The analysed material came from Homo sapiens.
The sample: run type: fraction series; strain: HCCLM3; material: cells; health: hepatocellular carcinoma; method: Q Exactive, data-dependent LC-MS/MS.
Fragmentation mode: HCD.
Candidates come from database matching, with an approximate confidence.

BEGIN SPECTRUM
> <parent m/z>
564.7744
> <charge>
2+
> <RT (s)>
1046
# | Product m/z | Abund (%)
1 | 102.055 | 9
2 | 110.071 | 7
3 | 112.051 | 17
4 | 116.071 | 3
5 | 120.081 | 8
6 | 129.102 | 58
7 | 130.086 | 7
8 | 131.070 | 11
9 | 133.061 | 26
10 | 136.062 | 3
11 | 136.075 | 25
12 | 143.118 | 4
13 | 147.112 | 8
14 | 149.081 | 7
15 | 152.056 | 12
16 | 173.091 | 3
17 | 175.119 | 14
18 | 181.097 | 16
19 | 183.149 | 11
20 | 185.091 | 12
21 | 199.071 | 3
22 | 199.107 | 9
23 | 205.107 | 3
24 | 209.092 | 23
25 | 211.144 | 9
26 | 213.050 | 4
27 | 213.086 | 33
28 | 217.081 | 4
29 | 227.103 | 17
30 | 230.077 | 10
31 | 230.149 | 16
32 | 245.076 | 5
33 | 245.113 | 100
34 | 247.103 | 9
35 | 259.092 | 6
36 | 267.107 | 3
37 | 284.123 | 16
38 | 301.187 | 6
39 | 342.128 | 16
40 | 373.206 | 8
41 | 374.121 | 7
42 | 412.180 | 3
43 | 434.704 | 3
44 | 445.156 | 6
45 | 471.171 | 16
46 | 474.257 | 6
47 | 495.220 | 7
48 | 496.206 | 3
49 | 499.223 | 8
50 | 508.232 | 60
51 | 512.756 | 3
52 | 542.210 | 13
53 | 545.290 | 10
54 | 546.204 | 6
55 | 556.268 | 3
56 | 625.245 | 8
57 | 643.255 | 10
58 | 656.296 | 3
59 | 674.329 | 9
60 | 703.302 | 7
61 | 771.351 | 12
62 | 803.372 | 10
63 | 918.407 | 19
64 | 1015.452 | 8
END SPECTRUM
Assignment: IPDEEATKPE (prob. 99%)
Modified residues: none; Cleavages seen: 8 of 9; Precursor neutral mass: 1127.534 Da
Assigned peaks: 245.113: y2, 508.232: y9(2+), 918.407: y8, 227.103: y2-H2O, 342.128: int PDE, 471.171: int PDEE, 542.210: int PDEEA, 183.149: a2, 545.290: y5, 803.372: y7, 643.255: int PDEEAT, 211.144: b2, 674.329: y6, 102.055: E immonium, 1015.452: y9, 373.206: y3, 499.223: y9-H2O(2+), 374.121: int DEE, 301.187: int ATK, 445.156: int DEEA, 474.257: y4, 556.268: prec-NH3(2+)